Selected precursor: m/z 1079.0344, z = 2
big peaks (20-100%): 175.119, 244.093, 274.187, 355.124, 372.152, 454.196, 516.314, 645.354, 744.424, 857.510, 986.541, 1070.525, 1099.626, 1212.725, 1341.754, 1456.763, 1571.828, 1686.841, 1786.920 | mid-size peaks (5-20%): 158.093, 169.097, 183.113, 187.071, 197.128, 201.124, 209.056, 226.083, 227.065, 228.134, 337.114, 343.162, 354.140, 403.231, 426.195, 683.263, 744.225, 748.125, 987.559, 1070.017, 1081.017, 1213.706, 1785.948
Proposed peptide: QDQVDDDELLELVELEVR, high, 99%
Mods: none
Molecular formula: C91H149N23O37
Monoisotopic mass: 2156.0485 Da
Share of listed intensity explained: 83%
Bond coverage: 16 of 17
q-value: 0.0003
Order not fixed by the main ion series: Q1-D2
What each peak is:
y1-NH3 158.093
y1 175.119
b2-H2O 226.083
b2-NH3 227.065
int. QV 228.134
b2 244.093
y2 274.187
int. DQV 343.162
b3-H2O 354.140
b3-NH3 355.124
b3 372.152
y3 403.231
b4-NH3 454.196
y4 516.314
y5 645.354
b6-H2O 683.263
y6 744.424
y7 857.510
y8 986.541
precursor-H2O(2+) 1070.017
precursor-NH3(2+) 1070.525
y9 1099.626
y10 1212.725
y11 1341.754
y12 1456.763
y13 1571.828
y14 1686.841

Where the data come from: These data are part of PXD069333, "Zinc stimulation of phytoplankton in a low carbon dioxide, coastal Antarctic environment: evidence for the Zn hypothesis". Sample conditions: organism: marine phytoplankton community (marine metagenome); material: seawater particulate biomass on GFF filter; setting: coastal Antarctic surface ocean, shipboard incubation; treatment: unamended control. Proteins were cut into peptides with trypsin. The mass spectrometer was Orbitrap Fusion.